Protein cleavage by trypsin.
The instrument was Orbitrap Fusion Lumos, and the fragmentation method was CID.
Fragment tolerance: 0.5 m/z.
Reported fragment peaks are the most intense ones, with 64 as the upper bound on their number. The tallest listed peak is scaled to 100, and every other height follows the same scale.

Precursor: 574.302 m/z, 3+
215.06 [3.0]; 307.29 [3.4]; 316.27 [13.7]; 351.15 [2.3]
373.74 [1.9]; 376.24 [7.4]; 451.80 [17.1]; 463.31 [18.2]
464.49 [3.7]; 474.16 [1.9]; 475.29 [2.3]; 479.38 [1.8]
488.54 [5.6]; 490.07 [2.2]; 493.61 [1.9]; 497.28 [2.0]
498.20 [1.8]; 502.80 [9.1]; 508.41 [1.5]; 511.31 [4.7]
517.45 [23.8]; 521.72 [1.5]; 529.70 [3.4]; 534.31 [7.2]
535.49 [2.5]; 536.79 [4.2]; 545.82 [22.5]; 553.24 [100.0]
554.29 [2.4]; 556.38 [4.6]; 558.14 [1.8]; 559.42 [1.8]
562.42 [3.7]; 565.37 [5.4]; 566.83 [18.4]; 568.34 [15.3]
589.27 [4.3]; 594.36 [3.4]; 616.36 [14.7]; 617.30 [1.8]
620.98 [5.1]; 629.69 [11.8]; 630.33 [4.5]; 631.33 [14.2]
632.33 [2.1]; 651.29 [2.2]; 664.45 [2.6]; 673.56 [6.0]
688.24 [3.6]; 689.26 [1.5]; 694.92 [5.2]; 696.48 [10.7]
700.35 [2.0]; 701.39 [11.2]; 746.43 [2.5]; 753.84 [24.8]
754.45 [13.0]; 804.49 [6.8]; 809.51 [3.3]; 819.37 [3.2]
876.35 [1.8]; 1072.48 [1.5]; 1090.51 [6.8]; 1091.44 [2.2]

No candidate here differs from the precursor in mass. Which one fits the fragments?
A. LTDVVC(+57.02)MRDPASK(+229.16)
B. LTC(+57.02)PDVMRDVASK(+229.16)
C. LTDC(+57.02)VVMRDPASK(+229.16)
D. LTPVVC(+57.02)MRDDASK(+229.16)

It's C: LTDC(+57.02)VVMRDPASK(+229.16).

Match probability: 0.99
Peak labels:
b2: 215.06
y4²⁺: 316.27
y1: 376.24
y6²⁺: 451.80
y2: 463.31
y2 isotope: 464.49
b4: 490.07
y7²⁺: 517.45
y3: 534.31
y3 isotope: 535.49
b9²⁺: 545.82
y8²⁺: 566.83
prec-H2O³⁺: 568.34
b5: 589.27
b10²⁺: 594.36
y9²⁺: 616.36
b11²⁺: 629.69
y4: 631.33
y4 isotope: 632.33
b6: 688.24
b6 isotope: 689.26
y10²⁺: 696.48
y5: 746.43
y11²⁺: 753.84
y12²⁺: 804.49
b7: 819.37
b9: 1090.51
b9 isotope: 1091.44